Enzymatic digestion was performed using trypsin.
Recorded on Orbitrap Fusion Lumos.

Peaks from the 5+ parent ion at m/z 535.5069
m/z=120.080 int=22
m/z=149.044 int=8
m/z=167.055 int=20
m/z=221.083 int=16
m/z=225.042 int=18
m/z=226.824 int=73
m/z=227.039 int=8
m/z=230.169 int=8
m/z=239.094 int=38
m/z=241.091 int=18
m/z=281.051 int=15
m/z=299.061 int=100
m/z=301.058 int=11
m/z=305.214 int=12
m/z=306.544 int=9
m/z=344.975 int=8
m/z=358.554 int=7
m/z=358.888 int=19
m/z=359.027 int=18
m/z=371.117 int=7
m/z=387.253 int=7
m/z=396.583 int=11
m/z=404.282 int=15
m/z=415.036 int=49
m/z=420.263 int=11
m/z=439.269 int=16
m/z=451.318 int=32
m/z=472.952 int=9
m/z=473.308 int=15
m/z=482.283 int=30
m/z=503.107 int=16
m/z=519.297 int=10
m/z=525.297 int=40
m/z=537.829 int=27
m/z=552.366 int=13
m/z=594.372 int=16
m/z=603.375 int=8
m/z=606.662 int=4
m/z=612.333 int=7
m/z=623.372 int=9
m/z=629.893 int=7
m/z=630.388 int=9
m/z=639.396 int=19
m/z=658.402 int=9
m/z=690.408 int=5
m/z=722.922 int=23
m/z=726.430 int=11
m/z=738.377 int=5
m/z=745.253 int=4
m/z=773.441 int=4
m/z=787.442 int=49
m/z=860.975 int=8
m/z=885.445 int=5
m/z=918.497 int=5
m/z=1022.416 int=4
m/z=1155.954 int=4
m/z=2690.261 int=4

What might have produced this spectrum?
[TMTpro]-K[TMTpro]AHEIAGEEFNLSSTK[TMTpro]
Posterior probability: 99%
Other candidates: none in contention

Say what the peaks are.
b9²⁺ (787.442), b9³⁺ (525.297), y1 (451.318), b8³⁺ (482.283), b4²⁺ (537.829), b8²⁺ (722.922), imm(F) (120.080), y3 (639.396), b4³⁺ (358.888), b5²⁺ (594.372), b7³⁺ (439.269), b3²⁺ (473.308), y2 (552.366), whole tag (305.214), y4 (726.430), b5³⁺ (396.583), y5²⁺ (420.263), b7²⁺ (658.402), b10²⁺ (860.975), b11³⁺ (612.333), b6²⁺ (629.893)

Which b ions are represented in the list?
b3, b4, b5, b6, b7, b8, b9, b10 and b11.